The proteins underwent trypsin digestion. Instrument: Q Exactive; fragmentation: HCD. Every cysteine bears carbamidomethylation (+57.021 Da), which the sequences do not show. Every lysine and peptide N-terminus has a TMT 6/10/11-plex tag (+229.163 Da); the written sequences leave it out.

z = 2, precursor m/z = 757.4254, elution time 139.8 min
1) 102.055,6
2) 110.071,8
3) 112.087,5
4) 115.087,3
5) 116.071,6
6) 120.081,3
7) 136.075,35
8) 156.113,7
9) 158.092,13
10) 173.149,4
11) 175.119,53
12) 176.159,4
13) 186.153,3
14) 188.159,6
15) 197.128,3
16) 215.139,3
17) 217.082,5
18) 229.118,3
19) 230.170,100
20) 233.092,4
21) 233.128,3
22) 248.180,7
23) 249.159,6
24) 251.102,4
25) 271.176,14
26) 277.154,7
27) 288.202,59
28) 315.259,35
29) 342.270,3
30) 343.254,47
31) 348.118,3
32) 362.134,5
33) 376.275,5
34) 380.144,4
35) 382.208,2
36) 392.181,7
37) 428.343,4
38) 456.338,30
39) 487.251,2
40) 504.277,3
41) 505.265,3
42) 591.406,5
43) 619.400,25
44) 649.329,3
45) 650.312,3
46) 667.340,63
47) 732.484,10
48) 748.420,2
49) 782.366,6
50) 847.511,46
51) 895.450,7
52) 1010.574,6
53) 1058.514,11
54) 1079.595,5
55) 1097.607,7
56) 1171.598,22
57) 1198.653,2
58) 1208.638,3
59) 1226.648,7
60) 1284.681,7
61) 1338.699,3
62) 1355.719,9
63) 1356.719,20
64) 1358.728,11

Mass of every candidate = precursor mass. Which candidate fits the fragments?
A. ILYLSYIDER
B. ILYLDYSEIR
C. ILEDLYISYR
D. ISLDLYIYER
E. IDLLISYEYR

Option B. Series b and y, matched ions: 9 for A, 16 for B, 5 for C, 3 for D and 3 for E.

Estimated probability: 0.99
Fragment ions:
102.055,immonium E
112.087,immonium R-NH3
136.075,immonium Y
158.092,y1-NH3+
175.119,y1+
217.082,int SE
229.118,int LD
230.170,whole tag
233.092,int YS-H2O
249.159,int LY-CO
251.102,int YS
271.176,y2-NH3+
277.154,int LY
288.202,y2+
315.259,a1+
343.254,b1+
362.134,int YSE-H2O
380.144,int YSE
392.181,int YLD
428.343,a2+
456.338,b2+
487.251,y4-NH3+
504.277,y4+
505.265,int LYLD
591.406,a3+
619.400,b3+
649.329,y5-H2O+
650.312,y5-NH3+
667.340,y5+
732.484,b4+
748.420,p-H2O++
782.366,y6+
847.511,b5+
895.450,y7+
1010.574,b6+
1058.514,y8+
1079.595,b7-H2O+
1097.607,b7+
1171.598,y9+
1198.653,a8+
1208.638,b8-H2O+
1226.648,b8+